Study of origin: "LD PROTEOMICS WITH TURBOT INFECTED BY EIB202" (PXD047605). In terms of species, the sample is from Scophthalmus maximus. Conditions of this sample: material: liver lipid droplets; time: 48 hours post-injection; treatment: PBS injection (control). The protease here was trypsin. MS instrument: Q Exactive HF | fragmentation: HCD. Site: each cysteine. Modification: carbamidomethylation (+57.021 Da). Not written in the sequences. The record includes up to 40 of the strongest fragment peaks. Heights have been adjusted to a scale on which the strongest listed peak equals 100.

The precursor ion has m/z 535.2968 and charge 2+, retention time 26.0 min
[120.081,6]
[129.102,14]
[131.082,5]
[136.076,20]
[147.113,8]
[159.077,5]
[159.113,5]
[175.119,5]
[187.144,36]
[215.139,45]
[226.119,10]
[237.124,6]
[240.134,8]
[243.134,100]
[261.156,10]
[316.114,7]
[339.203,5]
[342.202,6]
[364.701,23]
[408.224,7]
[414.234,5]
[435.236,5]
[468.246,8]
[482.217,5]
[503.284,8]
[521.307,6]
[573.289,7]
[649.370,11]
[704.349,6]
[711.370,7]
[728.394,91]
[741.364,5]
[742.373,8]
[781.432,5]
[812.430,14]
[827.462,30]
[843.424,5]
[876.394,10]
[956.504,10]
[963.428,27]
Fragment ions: 147.11 [y1+], 261.16 [y2+], 503.28 [y4+], 728.39 [y6+], 364.70 [y6++], 827.46 [y7+], 414.23 [y7++], 956.50 [y8+], 243.13 [b2+], 342.20 [b3+], 129.10 [y1-H2O+], 711.37 [y6-NH3+], 215.14 [a2+], 226.12 [internal-PQ], 339.20 [internal-PQI], 468.25 [internal-PQIE]
Candidates, best first: {"IEVPQIENK": "99%"}
PTMs: none
Bond coverage: 6 of 8
Neutral mass: 1068.579 Da